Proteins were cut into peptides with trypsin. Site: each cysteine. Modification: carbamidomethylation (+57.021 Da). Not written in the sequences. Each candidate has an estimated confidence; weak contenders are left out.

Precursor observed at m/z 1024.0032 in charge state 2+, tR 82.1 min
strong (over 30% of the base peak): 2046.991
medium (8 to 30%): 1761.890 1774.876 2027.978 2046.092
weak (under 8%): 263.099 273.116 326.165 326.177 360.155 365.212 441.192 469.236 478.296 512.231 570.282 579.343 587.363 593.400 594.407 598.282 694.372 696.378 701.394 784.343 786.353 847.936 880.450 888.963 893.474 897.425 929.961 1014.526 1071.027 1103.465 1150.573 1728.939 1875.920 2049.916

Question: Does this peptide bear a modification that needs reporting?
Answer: No modification to report.

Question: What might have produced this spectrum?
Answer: {"NGTPVEDALQEAQDTLAFK": "very high"}

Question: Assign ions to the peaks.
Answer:
mz,ion
273.12,b3
365.21,y3
441.19,int(PVED)
469.24,b5
478.30,y4
512.23,int(PVEDA)
570.28,a6
579.34,y5
598.28,b6
694.37,y6
784.34,b8
893.47,y8
897.43,b9
929.96,y17-NH3^2+
1150.57,y10
1774.88,y16
1875.92,y17
2046.99,prec

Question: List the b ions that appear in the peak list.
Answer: b3, b5, b6, b8 and b9.